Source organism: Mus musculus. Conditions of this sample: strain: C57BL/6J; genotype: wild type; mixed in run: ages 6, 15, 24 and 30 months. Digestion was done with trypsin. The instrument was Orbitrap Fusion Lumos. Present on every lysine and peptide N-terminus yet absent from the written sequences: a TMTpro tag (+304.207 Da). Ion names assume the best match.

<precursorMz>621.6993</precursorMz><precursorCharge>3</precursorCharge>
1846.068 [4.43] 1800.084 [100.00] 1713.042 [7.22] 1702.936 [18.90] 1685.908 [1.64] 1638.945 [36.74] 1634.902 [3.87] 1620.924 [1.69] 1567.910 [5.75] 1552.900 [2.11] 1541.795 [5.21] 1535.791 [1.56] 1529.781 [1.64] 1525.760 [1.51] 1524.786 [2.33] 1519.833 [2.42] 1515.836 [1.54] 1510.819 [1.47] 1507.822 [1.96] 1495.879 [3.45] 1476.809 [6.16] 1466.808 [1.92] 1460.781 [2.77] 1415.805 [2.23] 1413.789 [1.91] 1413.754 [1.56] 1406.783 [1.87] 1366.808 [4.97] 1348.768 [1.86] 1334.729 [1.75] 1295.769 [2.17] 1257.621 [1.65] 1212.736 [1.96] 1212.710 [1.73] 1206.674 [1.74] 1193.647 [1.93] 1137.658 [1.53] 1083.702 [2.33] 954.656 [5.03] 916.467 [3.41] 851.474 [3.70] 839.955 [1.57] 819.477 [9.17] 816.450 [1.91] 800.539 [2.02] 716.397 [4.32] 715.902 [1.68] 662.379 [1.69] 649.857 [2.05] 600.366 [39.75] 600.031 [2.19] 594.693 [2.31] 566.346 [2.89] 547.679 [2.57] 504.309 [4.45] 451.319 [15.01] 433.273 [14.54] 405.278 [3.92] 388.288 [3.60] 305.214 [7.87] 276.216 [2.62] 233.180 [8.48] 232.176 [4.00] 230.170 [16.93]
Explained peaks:
ion	m/z
y1	451.319
y3	954.656
y4	1083.702
y5	1212.736
y7 2+	715.902
b1	433.273
b2	504.309
y7-CH4SO	1366.808
y7-NH3	1413.789
b6-CH4SO	916.467
b7-CH4SO	1348.768
a1	405.278
parent-CH4SO 3+	600.366
cleaved tag	305.214
Top candidate: QAM[+15.9949]EEAKK
Confidence in the match: fairly high, 90%
Calculated mass: 1862.0753 Da
Precursor error: +0.4 ppm
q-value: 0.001
From protein: Nebulin (Neb, A0A571BF58)
Residues: 3484-3491
Taxon: Mus musculus
Observed mass: 1862.076 Da